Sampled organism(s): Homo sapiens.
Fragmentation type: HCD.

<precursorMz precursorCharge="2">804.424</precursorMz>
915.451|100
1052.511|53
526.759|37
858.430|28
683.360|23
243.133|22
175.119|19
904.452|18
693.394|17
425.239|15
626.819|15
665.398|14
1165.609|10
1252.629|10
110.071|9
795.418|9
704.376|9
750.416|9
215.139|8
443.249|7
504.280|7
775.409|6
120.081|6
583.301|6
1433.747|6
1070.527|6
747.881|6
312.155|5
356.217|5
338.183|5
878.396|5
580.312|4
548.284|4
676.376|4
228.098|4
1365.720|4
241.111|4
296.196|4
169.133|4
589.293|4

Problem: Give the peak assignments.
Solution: y8 915.451, y9 1052.511, y9(2+) 526.759, y7 858.430, y12(2+) 683.360, b2 243.133, y1 175.119, b6 693.394, b4-H2O 425.239, y11(2+) 626.819, a6 665.398, y10 1165.609, y11 1252.629, imm(H) 110.071, prec-H2O(2+) 795.418, b7 750.416, a2 215.139, b4 443.249, y4 504.280, y10(2+) 583.301, y13(2+) 747.881, b3 356.217, int(SLH) 338.183, y12 1365.720

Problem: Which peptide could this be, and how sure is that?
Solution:
- LELSLHGPQETLDR [99%]

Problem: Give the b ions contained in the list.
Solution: b2, b3, b4, b6 and b7.

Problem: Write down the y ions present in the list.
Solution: y1, y4, y7, y8, y9, y10, y11, y12 and y13.

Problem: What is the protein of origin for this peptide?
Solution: Malonyl-CoA-acyl carrier protein transacylase, mitochondrial (MCAT, Q8IVS2), residues 103 to 116.